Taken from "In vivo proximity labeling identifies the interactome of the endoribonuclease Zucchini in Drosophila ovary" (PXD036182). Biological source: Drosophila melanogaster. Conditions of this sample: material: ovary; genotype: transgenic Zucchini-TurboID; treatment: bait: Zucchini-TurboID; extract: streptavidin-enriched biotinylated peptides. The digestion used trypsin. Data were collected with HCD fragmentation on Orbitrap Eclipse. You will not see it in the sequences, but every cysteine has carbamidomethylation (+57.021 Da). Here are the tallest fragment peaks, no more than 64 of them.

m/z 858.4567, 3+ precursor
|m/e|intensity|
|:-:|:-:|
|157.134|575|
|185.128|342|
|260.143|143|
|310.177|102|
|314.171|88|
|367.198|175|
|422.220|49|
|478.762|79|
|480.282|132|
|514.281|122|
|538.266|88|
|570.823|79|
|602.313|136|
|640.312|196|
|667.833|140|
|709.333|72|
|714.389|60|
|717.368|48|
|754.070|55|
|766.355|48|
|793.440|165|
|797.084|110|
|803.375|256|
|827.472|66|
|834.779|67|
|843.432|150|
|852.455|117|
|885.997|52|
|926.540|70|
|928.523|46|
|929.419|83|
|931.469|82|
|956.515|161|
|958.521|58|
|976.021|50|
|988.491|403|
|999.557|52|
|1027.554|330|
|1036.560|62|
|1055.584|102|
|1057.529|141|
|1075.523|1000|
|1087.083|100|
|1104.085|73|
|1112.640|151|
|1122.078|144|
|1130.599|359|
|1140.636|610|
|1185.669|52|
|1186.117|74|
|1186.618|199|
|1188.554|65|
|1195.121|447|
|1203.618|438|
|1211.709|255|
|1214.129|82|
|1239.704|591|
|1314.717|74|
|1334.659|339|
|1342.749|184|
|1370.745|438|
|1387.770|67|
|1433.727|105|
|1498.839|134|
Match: ALESTNARLALVMKSGKYCLGYK (confidence 0.99)
Elemental formula: C113H189N31O33S2 | Theoretical neutral mass: 2572.3505 Da | Mass error: -0.9 ppm | Intensity explained: 92% | Backbone bonds with an ion: 20 of 22 | Source protein: Large ribosomal subunit protein eL30 (B5RIJ9) | Organism: Drosophila melanogaster | Order taken from the database: N6-R8
Peaks accounted for: a2 (157.134), b2 (185.128), internal-MK (260.143), y2 (310.177), b3 (314.171), y3 (367.198), b8^2 (422.220), b9^2 (478.762), y4 (480.282), b10^2 (514.281), y9^2 (538.266), b11^2 (570.823), y10^2 (602.313), y5 (640.312), y11^2 (667.833), y12^2 (717.368), y20^3 (754.070), b15^2 (793.440), y21^3 (797.084), y6 (803.375), y22^3 (834.779), b8 (843.432), parent-H2O^3 (852.455), b17^2 (885.997), a9 (928.523), y7 (931.469), b9 (956.515), b18-H2O^2 (958.521), y8 (988.491), a10 (999.557), b10 (1027.554), y18^2 (1036.560), y9 (1075.523), y19^2 (1087.083), b20^2 (1104.085), a11 (1112.640), y20-NH3^2 (1122.078), y20^2 (1130.599), b11 (1140.636), y21-H2O^2 (1186.117), y21-NH3^2 (1186.618), y21^2 (1195.121), y10 (1203.618), a12 (1211.709), b22^2 (1214.129), b12 (1239.704), y11 (1334.659), a13 (1342.749), b13 (1370.745), y12 (1433.727), b14 (1498.839)